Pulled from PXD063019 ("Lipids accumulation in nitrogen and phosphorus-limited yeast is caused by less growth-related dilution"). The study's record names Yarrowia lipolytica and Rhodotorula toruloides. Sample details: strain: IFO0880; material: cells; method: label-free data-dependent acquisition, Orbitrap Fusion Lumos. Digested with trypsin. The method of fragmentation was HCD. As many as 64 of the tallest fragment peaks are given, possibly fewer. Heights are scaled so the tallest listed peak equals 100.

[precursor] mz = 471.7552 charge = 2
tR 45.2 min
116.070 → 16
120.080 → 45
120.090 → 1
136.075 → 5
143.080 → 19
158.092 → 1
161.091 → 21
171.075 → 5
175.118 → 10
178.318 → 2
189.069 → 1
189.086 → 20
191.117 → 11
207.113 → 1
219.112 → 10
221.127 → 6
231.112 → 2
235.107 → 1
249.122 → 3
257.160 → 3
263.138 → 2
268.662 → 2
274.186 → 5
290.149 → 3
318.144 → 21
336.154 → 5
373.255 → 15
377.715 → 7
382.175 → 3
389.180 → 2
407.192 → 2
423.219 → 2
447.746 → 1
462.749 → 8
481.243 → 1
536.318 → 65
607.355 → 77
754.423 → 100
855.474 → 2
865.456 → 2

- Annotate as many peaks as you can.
  120.080 [immonium F], 136.075 [immonium Y], 158.092 [y1-NH3], 161.091 [a2], 171.075 [b2-H2O], 175.118 [y1], 189.086 [b2], 191.117 [internal FA-CO], 207.113 [internal AY-CO], 219.112 [internal FA], 221.127 [internal TF-CO], 231.112 [internal TF-H2O], 235.107 [internal AY], 249.122 [internal TF], 257.160 [y2-NH3], 263.138 [internal YV], 268.662 [y4^2+], 274.186 [y2], 318.144 [b3-H2O], 336.154 [b3], 373.255 [y3], 377.715 [y6^2+], 382.175 [internal FAY], 389.180 [b4-H2O], 407.192 [b4], 462.749 [prec-H2O^2+], 481.243 [internal FAYV], 536.318 [y4], 607.355 [y5], 754.423 [y6], 855.474 [y7]

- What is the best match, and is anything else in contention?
  1) STFAYVVR (99%)

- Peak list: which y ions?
  y1, y2, y3, y4, y5, y6 and y7.

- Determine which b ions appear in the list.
  b2, b3 and b4.